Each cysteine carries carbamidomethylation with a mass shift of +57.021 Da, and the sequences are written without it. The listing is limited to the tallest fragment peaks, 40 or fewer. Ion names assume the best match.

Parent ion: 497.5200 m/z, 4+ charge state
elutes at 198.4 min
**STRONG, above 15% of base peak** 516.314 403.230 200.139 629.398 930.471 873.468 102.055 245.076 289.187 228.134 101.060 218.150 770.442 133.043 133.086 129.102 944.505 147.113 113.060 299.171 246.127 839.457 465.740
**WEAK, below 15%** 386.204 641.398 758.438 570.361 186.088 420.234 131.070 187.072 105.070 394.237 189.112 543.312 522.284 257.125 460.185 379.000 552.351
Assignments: [(147.113, "y1"), (218.150, "y2"), (289.187, "y3"), (403.230, "y4"), (516.314, "y5"), (629.398, "y6"), (758.438, "y7"), (873.468, "y8"), (944.505, "y9"), (228.134, "b2"), (570.361, "b5"), (641.398, "b6"), (770.442, "b7"), (930.471, "b8"), (465.740, "b8 2+"), (522.284, "b9 2+"), (129.102, "y1-H2O"), (386.204, "y4-NH3"), (552.351, "b5-H2O"), (200.139, "a2"), (186.088, "internal NA"), (187.072, "internal AD"), (245.076, "internal DE"), (257.125, "internal NAA"), (299.171, "internal INA"), (460.185, "internal CLAD"), (102.055, "imm(E)"), (133.043, "imm(C(cam))")]
Sequence: NIKTIAECLADELINAAK 99%
PTMs: only the fixed ones; Chemical formula: C85H147N23O29S; Theoretical neutral mass: 1986.0456 Da; Precursor mass error: +2.7 ppm; Explained intensity: 81%; Backbone bonds with an ion: 14 of 17; Source protein: Small ribosomal subunit protein uS7 (RPS5, P46782); Position in protein: 165-182; Species: Homo sapiens; Observed mass: 1986.051 Da; Residues the ladder does not order: N1-I2, K3-I5

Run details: The sample comes from Homo sapiens. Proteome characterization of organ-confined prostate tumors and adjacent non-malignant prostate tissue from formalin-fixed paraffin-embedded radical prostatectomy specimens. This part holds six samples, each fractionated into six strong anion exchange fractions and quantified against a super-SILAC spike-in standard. The sample: material: prostate tissue, FFPE radical prostatectomy; extract: whole cell protein extract, FASP digest; method: super-SILAC spike-in, SAX fractionation, Q Exactive. The proteins underwent trypsin digestion. Ions fragmented via HCD.